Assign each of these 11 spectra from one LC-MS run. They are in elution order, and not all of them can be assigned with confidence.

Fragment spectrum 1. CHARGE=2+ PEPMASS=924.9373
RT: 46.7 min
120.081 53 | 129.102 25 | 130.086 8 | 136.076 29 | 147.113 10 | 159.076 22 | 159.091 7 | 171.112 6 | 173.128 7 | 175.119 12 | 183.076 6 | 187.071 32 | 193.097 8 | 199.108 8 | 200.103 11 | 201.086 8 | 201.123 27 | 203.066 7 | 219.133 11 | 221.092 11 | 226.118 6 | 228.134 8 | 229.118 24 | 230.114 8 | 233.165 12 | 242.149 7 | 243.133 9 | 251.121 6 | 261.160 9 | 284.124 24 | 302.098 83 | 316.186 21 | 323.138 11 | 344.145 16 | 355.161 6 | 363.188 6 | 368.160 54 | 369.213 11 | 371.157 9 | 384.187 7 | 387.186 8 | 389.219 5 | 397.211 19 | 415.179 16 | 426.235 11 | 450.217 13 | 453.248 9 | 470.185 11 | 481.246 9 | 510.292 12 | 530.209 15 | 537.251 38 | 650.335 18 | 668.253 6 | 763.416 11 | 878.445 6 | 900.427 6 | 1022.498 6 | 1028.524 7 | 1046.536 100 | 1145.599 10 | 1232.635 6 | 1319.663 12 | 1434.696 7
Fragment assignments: {"y10": 1046.536, "b3": 302.098, "y5": 537.251, "b2": 187.071, "IS internal": 201.123, "y1-H2O": 129.102, "DL internal": 229.118, "PAD internal": 284.124, "a2": 159.076, "y6": 650.335, "b4": 415.179, "DLD internal": 344.145, "b5": 530.209, "y4": 450.217, "PADII internal": 510.292, "y13": 1319.663, "y7": 763.416, "y1": 147.113, "y11": 1145.599, "y1-NH3": 130.086, "a4": 387.186, "y10-H2O": 1028.524, "y14": 1434.696, "DS internal": 203.066, "IS-CO internal": 173.128, "y12": 1232.635, "y8": 878.445, "y3": 363.188}
Rank 1: DADLDSSVPADIISSTDK
ID confidence: 99%
Next best: none
Modified residues: none; Calculated mass: 1847.8636 Da; Mass error: -1.9 ppm; Bonds covered: 14 of 17; Observed mass: 1847.860 Da; Residues the ladder does not order: D1-A2, P9-A10, T16-D17

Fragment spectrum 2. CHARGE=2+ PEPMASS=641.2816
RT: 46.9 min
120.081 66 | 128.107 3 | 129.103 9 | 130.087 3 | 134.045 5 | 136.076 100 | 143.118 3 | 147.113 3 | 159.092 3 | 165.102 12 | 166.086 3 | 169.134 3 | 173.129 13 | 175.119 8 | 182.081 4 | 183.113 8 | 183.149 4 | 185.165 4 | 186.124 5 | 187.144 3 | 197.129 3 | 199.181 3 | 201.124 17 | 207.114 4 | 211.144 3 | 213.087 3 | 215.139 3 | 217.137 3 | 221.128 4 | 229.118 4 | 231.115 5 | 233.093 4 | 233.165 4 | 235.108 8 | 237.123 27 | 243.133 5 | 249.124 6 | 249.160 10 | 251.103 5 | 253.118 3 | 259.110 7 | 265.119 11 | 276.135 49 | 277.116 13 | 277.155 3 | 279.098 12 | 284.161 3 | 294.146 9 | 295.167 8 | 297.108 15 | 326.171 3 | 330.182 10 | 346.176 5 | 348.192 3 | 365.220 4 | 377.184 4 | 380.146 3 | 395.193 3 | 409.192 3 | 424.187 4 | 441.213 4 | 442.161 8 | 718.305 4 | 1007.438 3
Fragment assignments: {"Imm-Y": 136.076, "y2": 297.108, "b2": 279.098, "b3": 442.161, "a2": 251.103, "y1": 134.045, "y3-H2O": 380.146}
Rank 1: YDYIETVTYD
ID confidence: 30%
Next best: none
Observed mass: 1280.549 Da

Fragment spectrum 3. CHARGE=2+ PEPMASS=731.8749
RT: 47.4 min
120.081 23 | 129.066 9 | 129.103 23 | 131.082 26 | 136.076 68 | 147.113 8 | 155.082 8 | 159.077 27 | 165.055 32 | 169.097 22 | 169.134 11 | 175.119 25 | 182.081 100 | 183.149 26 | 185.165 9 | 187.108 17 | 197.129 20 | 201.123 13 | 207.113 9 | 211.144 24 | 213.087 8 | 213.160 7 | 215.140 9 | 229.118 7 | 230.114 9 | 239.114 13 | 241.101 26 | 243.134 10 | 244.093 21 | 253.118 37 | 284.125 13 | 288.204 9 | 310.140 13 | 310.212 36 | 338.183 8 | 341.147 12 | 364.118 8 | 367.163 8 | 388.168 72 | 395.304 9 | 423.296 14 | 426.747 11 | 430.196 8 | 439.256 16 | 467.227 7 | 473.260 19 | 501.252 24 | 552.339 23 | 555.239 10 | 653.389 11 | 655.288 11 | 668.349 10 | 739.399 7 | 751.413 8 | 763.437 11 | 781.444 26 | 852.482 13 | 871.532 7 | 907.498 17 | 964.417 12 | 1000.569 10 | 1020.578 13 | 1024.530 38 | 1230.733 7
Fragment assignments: {"y1": 175.119, "y8": 1000.569, "y2": 288.204, "b3": 364.118, "y7": 871.532}
Rank 1: SEM(ox)VELVELEIR
ID confidence: 40%
Next best: none
Observed mass: 1461.735 Da

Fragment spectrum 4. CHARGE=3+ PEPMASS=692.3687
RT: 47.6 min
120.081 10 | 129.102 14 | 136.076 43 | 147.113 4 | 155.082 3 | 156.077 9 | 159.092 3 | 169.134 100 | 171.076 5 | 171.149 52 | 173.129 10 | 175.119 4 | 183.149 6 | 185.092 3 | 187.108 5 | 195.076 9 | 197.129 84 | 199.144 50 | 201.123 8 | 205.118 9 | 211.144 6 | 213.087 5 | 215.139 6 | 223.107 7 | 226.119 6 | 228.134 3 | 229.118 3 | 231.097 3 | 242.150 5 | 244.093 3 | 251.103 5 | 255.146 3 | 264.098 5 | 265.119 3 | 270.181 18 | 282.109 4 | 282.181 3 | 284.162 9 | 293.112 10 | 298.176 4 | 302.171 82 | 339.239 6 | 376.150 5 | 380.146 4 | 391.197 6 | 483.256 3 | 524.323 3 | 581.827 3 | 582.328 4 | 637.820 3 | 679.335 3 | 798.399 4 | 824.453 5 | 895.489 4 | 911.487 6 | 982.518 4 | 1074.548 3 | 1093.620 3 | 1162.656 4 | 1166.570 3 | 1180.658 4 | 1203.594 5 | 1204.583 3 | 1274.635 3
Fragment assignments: {"PV-CO internal": 169.134, "PV internal": 197.129, "y3": 302.171, "a2": 171.149, "b2": 199.144, "Imm-Y": 136.076, "b3": 270.181, "SI-CO internal": 173.129, "YE internal": 293.112, "y3-H2O": 284.162, "y2": 205.118, "SI internal": 201.123, "SY-CO internal": 223.107, "PL-CO internal": 183.149, "PLK internal": 339.239, "PL internal": 211.144, "ET-H2O internal": 213.087, "SY internal": 251.103, "y2-H2O": 187.108, "b11": 1180.658, "b11-H2O++ 13C": 582.328, "SIP internal": 298.176, "y14++": 798.399, "ESY internal": 380.146, "b11-H2O": 1162.656, "ET internal": 231.097, "b11-H2O++": 581.827, "b10": 1093.620, "LD internal": 229.118, "DQ internal": 244.093, "APL internal": 282.181, "YE-CO internal": 265.119}
Rank 1: VVAPLKLDQESYETSIPVS
ID confidence: 90%
Next best: none
Modified residues: none; Calculated mass: 2074.0834 Da; Mass error: +0.4 ppm; Bonds covered: 7 of 18; Observed mass: 2074.084 Da; Residues the ladder does not order: P4-L5, K6-E10, Y12-I16, V18-S19

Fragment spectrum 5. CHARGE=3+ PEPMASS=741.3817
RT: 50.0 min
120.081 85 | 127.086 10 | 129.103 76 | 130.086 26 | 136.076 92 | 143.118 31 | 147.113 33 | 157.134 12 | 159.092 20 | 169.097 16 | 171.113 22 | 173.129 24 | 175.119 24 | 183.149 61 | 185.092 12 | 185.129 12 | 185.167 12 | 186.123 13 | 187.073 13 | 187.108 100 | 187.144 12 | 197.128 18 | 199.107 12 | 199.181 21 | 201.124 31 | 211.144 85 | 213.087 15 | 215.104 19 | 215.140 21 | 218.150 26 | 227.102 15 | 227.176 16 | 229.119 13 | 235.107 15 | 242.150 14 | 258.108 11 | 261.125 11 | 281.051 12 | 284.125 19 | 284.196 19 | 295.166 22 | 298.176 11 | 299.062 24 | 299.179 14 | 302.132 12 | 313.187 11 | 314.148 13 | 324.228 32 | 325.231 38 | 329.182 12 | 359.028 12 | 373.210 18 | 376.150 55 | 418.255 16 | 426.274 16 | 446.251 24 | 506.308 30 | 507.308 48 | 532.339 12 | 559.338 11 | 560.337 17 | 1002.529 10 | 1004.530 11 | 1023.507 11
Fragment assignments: {"a2": 187.108, "Imm-F": 120.081, "y1-H2O": 129.103, "y1": 147.113, "y2-NH3": 201.124, "y1-NH3": 130.086, "y2": 218.150, "b3-H2O": 284.125, "b2": 215.104, "b3": 302.132, "y3-H2O": 329.182, "y9": 1023.507, "y18++": 1004.530}
Rank 1: DVSLTHLTFGKEFTEAVEAK
ID confidence: 80%
Next best: none
Observed mass: 2221.123 Da

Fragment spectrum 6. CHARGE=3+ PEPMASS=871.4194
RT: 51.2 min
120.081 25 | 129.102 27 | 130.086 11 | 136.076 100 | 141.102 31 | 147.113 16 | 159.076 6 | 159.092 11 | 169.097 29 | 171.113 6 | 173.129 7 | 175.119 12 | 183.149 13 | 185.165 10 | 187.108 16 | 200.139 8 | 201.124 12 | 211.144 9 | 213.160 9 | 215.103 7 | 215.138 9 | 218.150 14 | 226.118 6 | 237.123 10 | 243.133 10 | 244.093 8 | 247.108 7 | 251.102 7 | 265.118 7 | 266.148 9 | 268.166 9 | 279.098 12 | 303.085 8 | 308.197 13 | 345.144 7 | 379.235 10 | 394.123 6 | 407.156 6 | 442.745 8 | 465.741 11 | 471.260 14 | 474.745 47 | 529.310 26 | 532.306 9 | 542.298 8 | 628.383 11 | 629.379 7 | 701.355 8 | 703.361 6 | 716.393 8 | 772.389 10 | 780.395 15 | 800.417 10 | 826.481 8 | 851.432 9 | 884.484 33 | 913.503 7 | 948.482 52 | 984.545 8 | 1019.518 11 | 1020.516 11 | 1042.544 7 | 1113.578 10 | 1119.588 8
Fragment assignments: {"Imm-Y": 136.076, "y9": 948.482, "y9++": 474.745, "y9-CH4SO": 884.484, "a2": 141.102, "b2": 169.097, "y1-H2O": 129.102, "y1": 147.113, "y7": 780.395, "y2": 218.150, "PPIY internal": 471.260, "PPI internal": 308.197, "PI-CO internal": 183.149, "YD internal": 279.098, "y2-NH3": 201.124, "y9-H2O++": 465.741, "y1-NH3": 130.086, "LE internal": 243.133, "YT-CO internal": 237.123, "VL-CO internal": 185.165, "b10": 1113.578, "b4": 379.235, "b7": 772.389, "y8": 851.432, "b3": 266.148, "LE-CO internal": 215.138, "y5": 532.306, "VL internal": 213.160, "PI internal": 211.144, "b9": 984.545, "b5": 542.298, "PPIYTE internal": 701.355, "y2-H2O": 200.139, "y9-CH4SO++": 442.745, "y7-CH4SO": 716.393, "YD-CO internal": 251.102, "YT internal": 265.118, "YT-H2O internal": 247.108, "GT internal": 159.076, "YDD internal": 394.123, "VA internal": 171.113}
Rank 1: APPIYTEVLEYDDGTPATM(ox)SQVAK
ID confidence: 99%
Next best: none
Modified residues: oxidation on M19; Calculated mass: 2611.2364 Da; Mass error: +0.0 ppm; Bonds covered: 13 of 23; Observed mass: 2611.236 Da; Residues the ladder does not order: A1-P2, T6-E7, V8-L9, Y11-T15, T18-M19, S20-V22

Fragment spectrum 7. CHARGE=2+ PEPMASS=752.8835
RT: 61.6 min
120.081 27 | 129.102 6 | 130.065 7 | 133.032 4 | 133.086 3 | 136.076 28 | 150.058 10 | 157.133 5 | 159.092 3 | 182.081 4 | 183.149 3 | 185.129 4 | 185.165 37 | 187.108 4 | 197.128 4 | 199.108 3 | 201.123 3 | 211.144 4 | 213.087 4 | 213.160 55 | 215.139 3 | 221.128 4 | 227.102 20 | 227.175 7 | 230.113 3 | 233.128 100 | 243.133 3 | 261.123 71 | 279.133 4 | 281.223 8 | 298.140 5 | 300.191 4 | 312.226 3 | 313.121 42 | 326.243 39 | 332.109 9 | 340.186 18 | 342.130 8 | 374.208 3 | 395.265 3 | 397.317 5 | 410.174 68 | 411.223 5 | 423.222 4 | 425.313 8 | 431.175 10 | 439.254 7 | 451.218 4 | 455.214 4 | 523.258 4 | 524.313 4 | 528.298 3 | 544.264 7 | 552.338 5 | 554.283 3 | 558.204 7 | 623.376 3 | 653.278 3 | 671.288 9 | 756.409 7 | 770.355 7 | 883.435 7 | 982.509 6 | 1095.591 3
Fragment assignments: {"PY-CO internal": 233.128, "PY internal": 261.123, "y3": 410.174, "b2": 213.160, "y2": 313.121, "b3": 326.243, "a2": 185.165, "Imm-Y": 136.076, "PE internal": 227.102, "PEL internal": 340.186, "VSED internal": 431.175, "y1": 150.058, "SED internal": 332.109, "EDP internal": 342.130, "b4": 425.313, "b7": 756.409, "LI internal": 227.175, "b9": 982.509, "a4": 397.317, "y4": 523.258, "VS internal": 187.108, "DPEL internal": 455.214, "IVS internal": 300.191, "LP internal": 211.144, "DP internal": 213.087, "LP-CO internal": 183.149, "PE-CO internal": 199.108, "b6-H2O": 623.376, "LPY internal": 374.208, "EL-CO internal": 215.139, "b10": 1095.591, "EL internal": 243.133}
Rank 1: VLIVSEDPELPYM
ID confidence: 99%
Next best: none
Modified residues: none; Calculated mass: 1503.7531 Da; Mass error: -0.4 ppm; Bonds covered: 8 of 12; Observed mass: 1503.752 Da; Residues the ladder does not order: V1-L2, S5-D7, P8-E9

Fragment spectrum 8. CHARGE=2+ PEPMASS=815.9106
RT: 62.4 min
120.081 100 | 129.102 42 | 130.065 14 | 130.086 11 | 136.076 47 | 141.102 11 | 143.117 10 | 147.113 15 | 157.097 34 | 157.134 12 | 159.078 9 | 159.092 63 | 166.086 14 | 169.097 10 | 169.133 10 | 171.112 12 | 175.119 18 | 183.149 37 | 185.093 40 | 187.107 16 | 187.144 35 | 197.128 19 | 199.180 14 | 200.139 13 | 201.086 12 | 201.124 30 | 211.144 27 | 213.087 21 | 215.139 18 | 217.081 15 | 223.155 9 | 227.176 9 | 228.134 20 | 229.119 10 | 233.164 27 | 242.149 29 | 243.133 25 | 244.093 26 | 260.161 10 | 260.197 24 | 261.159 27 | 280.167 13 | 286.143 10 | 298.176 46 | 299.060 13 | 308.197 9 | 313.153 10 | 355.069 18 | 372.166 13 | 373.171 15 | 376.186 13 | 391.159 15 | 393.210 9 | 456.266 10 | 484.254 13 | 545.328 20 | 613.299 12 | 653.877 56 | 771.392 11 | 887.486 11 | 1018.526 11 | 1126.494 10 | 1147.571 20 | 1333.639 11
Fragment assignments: {"Imm-W": 159.092, "b3": 298.176, "y1-H2O": 129.102, "b2": 185.093, "a2": 157.097, "y2": 260.197, "y10": 1147.571, "y5": 545.328, "y1": 147.113, "b3-H2O": 280.167, "b4": 484.254, "b5": 613.299, "y8": 887.486, "y11": 1333.639, "y7-NH3": 771.392, "y1-NH3": 130.086, "y9": 1018.526, "b10-NH3": 1126.494}
Rank 1: SPLWEMVQDGIDLK
ID confidence: 99%
Next best: none
Modified residues: none; Calculated mass: 1629.8072 Da; Mass error: -0.4 ppm; Bonds covered: 8 of 13; Observed mass: 1629.807 Da; Residues the ladder does not order: S1-P2, V7-D9, G10-D12

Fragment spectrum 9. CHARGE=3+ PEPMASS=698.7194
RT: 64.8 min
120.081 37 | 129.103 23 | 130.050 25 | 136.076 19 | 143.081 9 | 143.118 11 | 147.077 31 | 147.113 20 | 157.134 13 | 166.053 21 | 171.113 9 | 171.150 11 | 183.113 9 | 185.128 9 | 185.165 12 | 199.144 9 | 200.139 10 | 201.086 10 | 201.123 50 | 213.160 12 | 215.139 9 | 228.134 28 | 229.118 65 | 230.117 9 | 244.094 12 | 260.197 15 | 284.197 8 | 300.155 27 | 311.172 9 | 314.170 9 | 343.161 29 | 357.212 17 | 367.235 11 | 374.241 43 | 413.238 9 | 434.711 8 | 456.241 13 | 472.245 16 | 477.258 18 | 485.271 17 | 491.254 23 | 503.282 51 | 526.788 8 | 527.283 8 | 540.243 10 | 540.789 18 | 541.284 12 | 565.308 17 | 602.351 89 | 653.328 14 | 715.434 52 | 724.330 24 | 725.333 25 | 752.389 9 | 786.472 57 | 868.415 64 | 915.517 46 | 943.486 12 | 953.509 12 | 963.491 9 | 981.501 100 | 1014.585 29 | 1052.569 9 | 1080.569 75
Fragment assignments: {"b10": 981.501, "y5": 602.351, "b11": 1080.569, "DL internal": 229.118, "b9": 868.415, "y7": 786.472, "y6": 715.434, "y4": 503.282, "DL-CO internal": 201.123, "y8": 915.517, "y3": 374.241, "VEN internal": 343.161, "y9": 1014.585, "NL internal": 228.134, "VEA internal": 300.155, "y1-H2O": 129.103, "b10++": 491.254, "y1": 147.113, "b11++": 540.789, "b6": 565.308, "y4-H2O": 485.271, "y3-NH3": 357.212, "y2": 260.197, "AI-CO internal": 157.134, "EN internal": 244.094, "LV-CO internal": 185.165, "LV internal": 213.160, "a10": 953.509, "VV-CO internal": 171.150, "NL-CO internal": 200.139, "EA internal": 201.086, "AI internal": 185.128, "b4-H2O": 311.172, "EAI internal": 314.170, "b2": 143.081, "b10-H2O": 963.491, "a11": 1052.569, "VEAI internal": 413.238, "VV internal": 199.144, "AIV internal": 284.197, "b9++": 434.711}
Rank 1: AASVVHSTDLVVEAIVENLK
ID confidence: 99%
Next best: none
Modified residues: none; Calculated mass: 2093.1368 Da; Mass error: -0.2 ppm; Bonds covered: 13 of 19; Observed mass: 2093.136 Da; Residues the ladder does not order: S3-H6, S7-D9

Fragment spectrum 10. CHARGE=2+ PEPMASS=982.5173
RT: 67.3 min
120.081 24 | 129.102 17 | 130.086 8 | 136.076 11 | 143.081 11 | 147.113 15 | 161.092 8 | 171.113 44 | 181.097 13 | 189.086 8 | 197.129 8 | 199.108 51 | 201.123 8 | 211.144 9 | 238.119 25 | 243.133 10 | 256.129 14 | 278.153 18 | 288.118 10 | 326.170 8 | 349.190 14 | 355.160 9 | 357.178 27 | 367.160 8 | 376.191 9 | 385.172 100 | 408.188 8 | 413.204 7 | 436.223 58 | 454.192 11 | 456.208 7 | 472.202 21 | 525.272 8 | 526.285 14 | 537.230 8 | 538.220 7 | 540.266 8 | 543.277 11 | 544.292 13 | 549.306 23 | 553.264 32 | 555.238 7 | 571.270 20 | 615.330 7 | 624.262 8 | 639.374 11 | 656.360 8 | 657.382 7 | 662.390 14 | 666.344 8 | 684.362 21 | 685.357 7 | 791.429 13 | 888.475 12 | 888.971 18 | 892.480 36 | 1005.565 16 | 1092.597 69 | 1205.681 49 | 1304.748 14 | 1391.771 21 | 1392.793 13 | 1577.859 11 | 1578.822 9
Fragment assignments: {"PTGE internal": 385.172, "y10": 1092.597, "y4": 436.223, "y11": 1205.681, "y8": 892.480, "TPTG internal": 357.178, "PTG-H2O internal": 238.119, "y5": 549.306, "y13": 1391.771, "PTGES internal": 472.202, "PTGESV internal": 571.270, "y17++ 13C": 888.971, "y2": 278.153, "y1-H2O": 129.102, "y9": 1005.565, "y1": 147.113, "y12": 1304.748, "y3": 349.190, "PTG internal": 256.129, "y6": 662.390, "y7": 791.429, "y17++": 888.475, "TGE internal": 288.118, "y1-NH3": 130.086, "a2": 161.092, "b2": 189.086, "b6-H2O": 555.238}
Rank 1: STPTGESVISITELISAMK
ID confidence: 99%
Next best: none
Modified residues: none; Calculated mass: 1963.0184 Da; Mass error: +0.9 ppm; Bonds covered: 14 of 18; Observed mass: 1963.020 Da; Residues the ladder does not order: S1-T2, P3-E6

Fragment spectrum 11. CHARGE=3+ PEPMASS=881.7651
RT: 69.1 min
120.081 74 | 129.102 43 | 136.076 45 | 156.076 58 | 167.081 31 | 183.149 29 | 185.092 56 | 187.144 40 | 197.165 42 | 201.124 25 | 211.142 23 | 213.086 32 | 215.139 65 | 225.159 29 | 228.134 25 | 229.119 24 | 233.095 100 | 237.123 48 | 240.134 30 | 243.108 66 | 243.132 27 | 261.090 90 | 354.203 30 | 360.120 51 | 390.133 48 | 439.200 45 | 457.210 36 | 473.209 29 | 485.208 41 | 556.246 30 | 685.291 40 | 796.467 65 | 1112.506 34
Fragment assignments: {"a2": 233.095, "b2": 261.090, "y2": 243.108, "y1": 156.076, "y4": 485.208, "y6": 685.291, "b4-H2O": 457.210, "y5": 556.246}
Rank 1: EMITLETTLEKLEGELQEANQSH
ID confidence: 90%
Next best: none
Modified residues: none; Calculated mass: 2642.2745 Da; Mass error: -0.4 ppm; Bonds covered: 6 of 22; Observed mass: 2642.273 Da; Residues the ladder does not order: E1-M2, I3-Q17, N20-Q21

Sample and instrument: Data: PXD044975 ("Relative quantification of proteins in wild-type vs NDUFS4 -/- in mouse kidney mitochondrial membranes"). This sample is of Mus musculus origin. Sample details: material: kidney mitochondrial membranes; genotype: Ndufs4 knockout (-/-); health: Leigh syndrome model; time: age 4-5 weeks. Peptides were produced with trypsin as the protease. Data were collected with HCD fragmentation on Q Exactive HF.